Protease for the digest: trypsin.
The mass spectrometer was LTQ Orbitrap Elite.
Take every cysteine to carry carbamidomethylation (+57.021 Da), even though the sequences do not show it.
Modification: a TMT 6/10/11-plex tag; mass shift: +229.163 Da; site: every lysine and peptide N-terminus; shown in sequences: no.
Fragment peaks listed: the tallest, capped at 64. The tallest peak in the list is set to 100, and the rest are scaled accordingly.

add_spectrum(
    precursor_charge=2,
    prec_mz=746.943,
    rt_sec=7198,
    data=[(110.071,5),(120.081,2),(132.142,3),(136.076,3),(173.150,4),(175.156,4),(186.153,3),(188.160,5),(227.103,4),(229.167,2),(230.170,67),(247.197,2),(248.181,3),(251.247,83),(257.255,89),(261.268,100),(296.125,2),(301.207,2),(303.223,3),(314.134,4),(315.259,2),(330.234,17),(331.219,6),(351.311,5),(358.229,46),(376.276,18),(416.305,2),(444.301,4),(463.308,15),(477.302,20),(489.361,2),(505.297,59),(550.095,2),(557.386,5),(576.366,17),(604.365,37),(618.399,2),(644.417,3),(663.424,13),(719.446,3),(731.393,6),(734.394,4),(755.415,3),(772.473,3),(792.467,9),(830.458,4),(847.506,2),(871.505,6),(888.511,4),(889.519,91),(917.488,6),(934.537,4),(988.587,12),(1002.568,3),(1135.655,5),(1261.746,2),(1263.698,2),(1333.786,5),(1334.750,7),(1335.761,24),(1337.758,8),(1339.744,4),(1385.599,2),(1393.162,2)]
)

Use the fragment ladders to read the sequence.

Precursor at m/z 746.943 and 2+, hence neutral mass 1491.871 Da.

y ions read from the C-terminal end; the starting point is water plus a proton (19.018):
y1 376.276: +357.258 = K(+229.16)
y2 463.308: +87.032 = S
y4 663.424: +200.116 = a gap consistent with L/I + S, or T + V
y5 792.467: +129.043 = E
y6 889.519: +97.052 = P
y7 988.587: +99.068 = V
y8 1135.655: +147.068 = F
Remaining mass between the last y ion and MH+: 357.22 = Q with the terminal +229.16

Reading from the N-terminal end, the b series starts at a proton (1.007):
b1 358.229: +357.222 = Q with the terminal +229.16
b2 505.297: +147.068 = F
b3 604.365: +99.068 = V
b5 830.458: +226.093 = a gap consistent with E + P
b6 917.488: +87.030 = S
Remainder from the last b ion to MH+ minus water: 557.38 = a gap, not read here

From b 917.488, y 463.308 and the neutral mass: 113.09 = L/I

The matching sequence is QFVPESLSK, which has a calculated mass of 1491.870 Da. Telling L from I takes more than these masses.

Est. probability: 0.99
Fragment assignments: 120.081 imm F, 227.103 int(PE), 230.170 cleaved tag, 296.125 int(PES-H2O), 314.134 int(PES), 330.234 a1, 358.229 b1, 376.276 y1, 463.308 y2, 477.302 a2, 505.297 b2, 576.366 a3, 604.365 b3, 663.424 y4, 792.467 y5, 830.458 b5, 871.505 y6-H2O, 889.519 y6, 917.488 b6, 988.587 y7, 1135.655 y8
Probable second peptide in the scan: TLLSQTELK, 2+, precursor 745.96. Ions: 444.301 b2, 489.361 y2, 557.386 b3, 618.399 y3, 644.417 b4, 719.446 y4, 772.473 b5, 847.506 y5, 934.537 y6, 1002.568 b7